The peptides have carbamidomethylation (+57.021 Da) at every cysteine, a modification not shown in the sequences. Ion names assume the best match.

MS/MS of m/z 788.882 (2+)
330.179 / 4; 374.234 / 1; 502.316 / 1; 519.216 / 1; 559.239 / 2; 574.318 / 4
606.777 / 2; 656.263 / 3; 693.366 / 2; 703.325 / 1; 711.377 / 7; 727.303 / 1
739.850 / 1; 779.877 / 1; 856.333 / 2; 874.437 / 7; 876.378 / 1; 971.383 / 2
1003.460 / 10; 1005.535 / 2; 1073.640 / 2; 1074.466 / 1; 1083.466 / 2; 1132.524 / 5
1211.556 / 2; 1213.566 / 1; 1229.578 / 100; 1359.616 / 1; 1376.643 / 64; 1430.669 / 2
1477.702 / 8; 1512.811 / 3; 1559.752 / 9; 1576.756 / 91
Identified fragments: 1229.58 -> y10; 1576.76 -> precursor; 1376.64 -> y11; 1003.46 -> b8; 1477.70 -> y12; 874.44 -> y7; 711.38 -> y6; 1132.52 -> y9; 574.32 -> y5; 330.18 -> b3-H2O; 656.26 -> internal PEEYH; 1211.56 -> y10-H2O; 1430.67 -> b12; 606.78 -> y10-NH3 2+; 693.37 -> y6-H2O; 374.23 -> y3; 727.30 -> internal PEEYHA; 703.33 -> b6; 1359.62 -> y11-NH3; 779.88 -> precursor-H2O 2+
Proposed sequence: VTFPEEYHAENLK - 99%
Matched intensity: 91%
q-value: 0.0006
Precursor neutral mass: 1575.749 Da

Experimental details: Peptides were generated by digestion with trypsin. Measurements were performed with timsTOF Pro as the instrument.